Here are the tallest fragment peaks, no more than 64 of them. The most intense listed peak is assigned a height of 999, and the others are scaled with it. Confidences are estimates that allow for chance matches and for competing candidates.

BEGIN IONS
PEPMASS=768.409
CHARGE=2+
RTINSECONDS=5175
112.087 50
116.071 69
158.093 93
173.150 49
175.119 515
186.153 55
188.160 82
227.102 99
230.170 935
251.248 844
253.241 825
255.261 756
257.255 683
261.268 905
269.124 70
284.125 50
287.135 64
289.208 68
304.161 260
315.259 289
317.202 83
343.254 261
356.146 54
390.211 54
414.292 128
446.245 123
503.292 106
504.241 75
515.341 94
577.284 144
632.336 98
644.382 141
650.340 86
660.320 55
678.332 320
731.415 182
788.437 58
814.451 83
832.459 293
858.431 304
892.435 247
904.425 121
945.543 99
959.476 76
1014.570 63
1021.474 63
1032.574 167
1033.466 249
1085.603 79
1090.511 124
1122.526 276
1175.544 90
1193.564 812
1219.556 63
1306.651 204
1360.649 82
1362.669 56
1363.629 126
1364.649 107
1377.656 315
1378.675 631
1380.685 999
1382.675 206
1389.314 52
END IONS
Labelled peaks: 175.119 (y1), 304.161 (y2), 504.241 (y4), 892.435 (y8), 1021.474 (y9), 1122.526 (y10), 1193.564 (y11), 343.254 (b1), 414.292 (b2), 515.341 (b3), 644.382 (b4), 731.415 (b5), 832.459 (b6), 945.543 (b7), 1032.574 (b8), 158.093 (y1-NH3), 287.135 (y2-NH3), 1175.544 (y11-H2O), 814.451 (b6-H2O), 1014.570 (b8-H2O), 1085.603 (b9-H2O), 315.259 (a1), 112.087 (immonium R-NH3), 230.170 (intact tag)
Interpretation: [TMT6plex]-IATESTLSAEER (confidence 99%)
Modifications: a TMT 6/10/11-plex tag on the N-terminus
Calculated monoisotopic mass: 1534.8042 Da
Share of listed intensity explained: 36%
Bonds covered: 10 of 11
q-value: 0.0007
Taxon: Mytilus galloprovincialis
Observed mass: 1534.803 Da

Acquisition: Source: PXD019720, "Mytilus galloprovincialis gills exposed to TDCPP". Organism of origin: Mytilus galloprovincialis. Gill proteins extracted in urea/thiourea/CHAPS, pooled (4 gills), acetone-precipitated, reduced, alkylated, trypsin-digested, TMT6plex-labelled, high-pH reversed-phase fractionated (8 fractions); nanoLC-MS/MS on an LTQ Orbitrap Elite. Conditions of this sample: run type: fraction series; material: gills; mixed conditions: control, solvent control (acetone) and TDCPP 10 µg/L at 7 and 28 days; extract: high pH reversed-phase peptide fraction; fraction: fraction 1. The protease here was trypsin. The instrument was LTQ Orbitrap Elite.